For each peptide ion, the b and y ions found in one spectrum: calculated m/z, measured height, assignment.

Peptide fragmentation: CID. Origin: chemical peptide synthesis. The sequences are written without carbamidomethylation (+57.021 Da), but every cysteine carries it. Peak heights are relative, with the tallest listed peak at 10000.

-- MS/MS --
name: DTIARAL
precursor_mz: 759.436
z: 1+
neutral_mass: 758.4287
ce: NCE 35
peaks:
330.166;200 <b3>
401.203;300 <b4>
430.277;200 <y4>
543.361;200 <y5>
557.304;1801 <b5>
628.341;700 <b6>
644.409;10000 <y6>

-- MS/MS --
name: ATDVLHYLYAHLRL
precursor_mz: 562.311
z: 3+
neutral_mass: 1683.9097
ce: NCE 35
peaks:
173.092;200 <b2>
269.677;1100 <y4++>
288.119;600 <b3>
305.195;200 <y5++>
386.727;500 <y6++>
387.187;600 <b4>
401.287;900 <y3>
443.269;800 <y7++>
457.243;400 <b8++>
500.271;600 <b5>
524.801;5298 <y8++>
538.346;3899 <y4>
593.330;4099 <y9++>
609.383;1200 <y5>
637.330;400 <b6>
642.822;800 <b11++>
649.872;4199 <y10++>
699.364;2300 <b12++>
756.920;10000 <y12++>
772.446;1200 <y6>
777.415;2700 <b13++>
800.394;300 <b7>
807.444;1100 <y13++>
885.531;600 <y7>
913.478;400 <b8>
1048.594;500 <y8>
1076.541;200 <b9>
1147.578;200 <b10>

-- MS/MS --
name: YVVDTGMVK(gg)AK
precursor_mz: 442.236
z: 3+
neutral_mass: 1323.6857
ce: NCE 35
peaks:
147.113;200 <y1>
218.150;800 <y2>
230.648;300 <y3++>
263.139;2000 <b2>
280.182;1300 <y4++>
345.702;700 <y5++>
362.207;200 <b3>
374.213;200 <y6++>
424.737;1600 <y7++>
460.288;3899 <y3>
477.234;400 <b4>
482.250;500 <y8++>
531.784;10000 <y9++>
554.279;300 <b9++>
559.356;2400 <y4>
578.282;400 <b5>
581.318;1100 <y10++>
589.797;500 <b10++>
635.304;1500 <b6>
690.397;400 <y5>
747.418;200 <y6>
766.344;1700 <b7>
848.466;200 <y7>
865.412;200 <b8>

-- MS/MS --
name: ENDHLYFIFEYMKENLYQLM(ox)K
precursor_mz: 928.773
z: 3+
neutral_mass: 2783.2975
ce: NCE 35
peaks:
407.232;833 <y3>
496.179;833 <b4>
535.291;833 <y4>
590.277;417 <b9++>
591.813;1250 <y9++>
609.263;1666 <b5>
654.798;833 <b10++>
657.333;833 <y10++>
698.354;3750 <y5>
736.330;1250 <b11++>
738.865;2500 <y11++>
772.326;1666 <b6>
801.850;1250 <b12++>
803.386;833 <y12++>
811.438;1666 <y6>
865.898;2917 <b13++>
876.920;2500 <y13++>
919.394;10000 <b7>
987.441;833 <b15++>
1006.997;4167 <y15++>
1032.479;1666 <b8>
1043.983;833 <b16++>
1054.524;3333 <y8>
1088.528;7915 <y16++>
1125.514;2084 <b17++>
1145.070;3750 <y17++>
1179.547;417 <b9>
1182.619;2084 <y9>
1189.544;1250 <b18++>
1213.600;417 <y18++>
1246.086;1666 <b19++>
1308.589;2084 <b10>
1313.659;1250 <y10>
1319.603;1666 <b20++>
1328.135;417 <y20++>
1471.653;1250 <b11>
1476.723;417 <y11>
1602.693;833 <b12>

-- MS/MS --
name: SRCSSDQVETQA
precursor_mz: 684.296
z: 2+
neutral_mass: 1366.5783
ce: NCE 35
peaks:
218.114;306 <y2>
244.140;204 <b2>
319.161;1021 <y3>
448.204;1021 <y4>
491.203;306 <b4>
525.219;1122 <b9++>
547.272;816 <y5>
575.743;1938 <b10++>
578.235;612 <b5>
639.773;10000 <b11++>
640.780;714 <y11++>
675.331;3062 <y6>
693.262;816 <b6>
790.358;204 <y7>
821.321;1428 <b7>
920.389;5205 <b8>
1049.432;4897 <b9>
1124.452;306 <y10>
1150.479;2347 <b10>

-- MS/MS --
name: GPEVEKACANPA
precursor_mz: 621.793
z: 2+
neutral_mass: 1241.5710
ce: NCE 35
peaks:
187.108;2200 <y2>
284.124;700 <b3>
301.151;700 <y3>
372.188;400 <y4>
383.193;500 <b4>
512.235;900 <b5>
528.743;900 <b10++>
532.218;1000 <y5>
544.756;100 <y10++>
577.269;1200 <b11++>
593.282;400 <y11++>
603.255;1000 <y6>
640.330;400 <b6>
711.367;900 <b7>
731.350;1200 <y7>
860.393;2100 <y8>
871.398;1300 <b8>
942.435;2200 <b9>
959.461;900 <y9>
1056.478;10000 <b10>
1088.504;100 <y10>

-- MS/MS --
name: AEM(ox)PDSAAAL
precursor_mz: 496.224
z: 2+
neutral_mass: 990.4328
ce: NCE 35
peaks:
201.087;312 <b2>
203.139;2344 <y2>
274.176;937 <y3>
345.213;1562 <y4>
348.122;2031 <b3>
432.245;1406 <y5>
445.175;156 <b4>
560.202;1094 <b5>
644.325;2500 <y7>
647.234;1718 <b6>
718.271;2344 <b7>
789.308;6873 <b8>
791.360;312 <y8>
860.345;10000 <b9>

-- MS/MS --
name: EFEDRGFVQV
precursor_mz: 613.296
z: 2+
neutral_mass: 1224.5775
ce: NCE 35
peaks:
246.145;600 <y2>
277.118;100 <b2>
345.213;200 <y3>
367.659;200 <b6++>
406.161;200 <b3>
441.193;200 <b7++>
475.241;400 <y8++>
490.727;500 <b8++>
492.282;200 <y4>
521.188;300 <b4>
548.775;200 <y9++>
549.303;600 <y5>
554.757;10000 <b9++>
734.310;1500 <b6>
881.379;400 <b7>
949.474;200 <y8>
980.447;1500 <b8>
1108.506;200 <b9>

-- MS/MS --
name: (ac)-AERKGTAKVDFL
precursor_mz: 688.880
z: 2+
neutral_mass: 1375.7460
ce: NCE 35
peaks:
279.170;500 <y2>
343.185;100 <b6++>
399.199;500 <b3>
442.751;2000 <b8++>
492.285;3301 <b9++>
527.294;1200 <b4>
549.799;10000 <b10++>
567.835;1500 <y10++>
584.315;400 <b5>
621.361;600 <y5>
623.333;9502 <b11++>
632.356;2300 <y11++>
756.400;1500 <b7>
793.445;200 <y7>
850.467;400 <y8>
884.495;2400 <b8>
978.562;300 <y9>
983.563;900 <b9>
1098.590;600 <b10>

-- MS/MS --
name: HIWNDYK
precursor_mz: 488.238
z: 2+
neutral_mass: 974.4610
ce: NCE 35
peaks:
147.113;200 <y1>
251.150;2300 <b2>
310.176;7402 <y2>
419.708;200 <y6++>
437.230;200 <b3>
539.246;200 <y4>
666.299;10000 <b5>
725.325;5000 <y5>
829.363;700 <b6>
838.409;1300 <y6>